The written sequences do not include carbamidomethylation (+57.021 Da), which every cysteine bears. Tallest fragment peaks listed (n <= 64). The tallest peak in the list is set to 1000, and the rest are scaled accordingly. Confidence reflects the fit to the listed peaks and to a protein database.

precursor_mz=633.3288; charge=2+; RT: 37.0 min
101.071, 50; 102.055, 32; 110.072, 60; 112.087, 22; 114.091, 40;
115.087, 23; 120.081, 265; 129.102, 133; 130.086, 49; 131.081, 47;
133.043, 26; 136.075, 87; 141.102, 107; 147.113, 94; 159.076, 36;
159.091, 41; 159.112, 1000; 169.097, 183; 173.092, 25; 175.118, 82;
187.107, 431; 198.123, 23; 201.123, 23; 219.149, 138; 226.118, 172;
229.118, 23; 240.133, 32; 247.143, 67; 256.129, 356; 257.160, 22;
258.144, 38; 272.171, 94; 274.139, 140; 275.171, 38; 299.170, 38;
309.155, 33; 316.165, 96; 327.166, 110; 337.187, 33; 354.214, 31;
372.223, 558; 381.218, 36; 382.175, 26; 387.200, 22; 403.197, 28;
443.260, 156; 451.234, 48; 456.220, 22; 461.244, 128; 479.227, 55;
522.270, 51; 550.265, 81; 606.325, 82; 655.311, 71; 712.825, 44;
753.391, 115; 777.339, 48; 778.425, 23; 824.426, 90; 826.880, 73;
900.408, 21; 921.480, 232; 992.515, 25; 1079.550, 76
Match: SVSAPAFYAPQK
Match confidence: 99%
Close rivals: n/a
Monoisotopic mass: 1264.6452 Da
Matched intensity: 79%
Protein match: Zyxin (ZYX, Q15942)
Taxon: Homo sapiens
Annotated peaks:
101.071, 50 [imm Q]; 102.055, 32 [unassigned]; 110.072, 60 [unassigned]; 112.087, 22 [unassigned]; 114.091, 40 [unassigned];
115.087, 23 [unassigned]; 120.081, 265 [imm F]; 129.102, 133 [y1-H2O]; 130.086, 49 [y1-NH3]; 131.081, 47 [internal SA-CO];
133.043, 26 [unassigned]; 136.075, 87 [imm Y]; 141.102, 107 [unassigned]; 147.113, 94 [y1]; 159.076, 36 [internal SA];
159.091, 41 [unassigned]; 159.112, 1000 [a2]; 169.097, 183 [b2-H2O]; 173.092, 25 [unassigned]; 175.118, 82 [unassigned];
187.107, 431 [b2]; 198.123, 23 [internal PQ-CO]; 201.123, 23 [unassigned]; 219.149, 138 [unassigned]; 226.118, 172 [internal PQ];
229.118, 23 [unassigned]; 240.133, 32 [internal APA]; 247.143, 67 [unassigned]; 256.129, 356 [b3-H2O]; 257.160, 22 [y2-H2O];
258.144, 38 [y2-NH3]; 272.171, 94 [unassigned]; 274.139, 140 [b3]; 275.171, 38 [y2]; 299.170, 38 [unassigned];
309.155, 33 [unassigned]; 316.165, 96 [internal PAF]; 327.166, 110 [b4-H2O]; 337.187, 33 [unassigned]; 354.214, 31 [y3-H2O];
372.223, 558 [y3]; 381.218, 36 [unassigned]; 382.175, 26 [internal AFY]; 387.200, 22 [internal APAF]; 403.197, 28 [unassigned];
443.260, 156 [y4]; 451.234, 48 [unassigned]; 456.220, 22 [unassigned]; 461.244, 128 [y8 2+]; 479.227, 55 [internal PAFY];
522.270, 51 [unassigned]; 550.265, 81 [internal PAFYA]; 606.325, 82 [y5]; 655.311, 71 [unassigned]; 712.825, 44 [unassigned];
753.391, 115 [y6]; 777.339, 48 [unassigned]; 778.425, 23 [unassigned]; 824.426, 90 [y7]; 826.880, 73 [unassigned];
900.408, 21 [unassigned]; 921.480, 232 [y8]; 992.515, 25 [y9]; 1079.550, 76 [y10]

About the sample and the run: The biological material was derived from Homo sapiens. Sample conditions: clinical group: rheumatoid arthritis; material: CD14+ monocytes; treatment: tocilizumab; time: 4 months; method: LC-MS/MS Q Exactive. Dissociation method: HCD.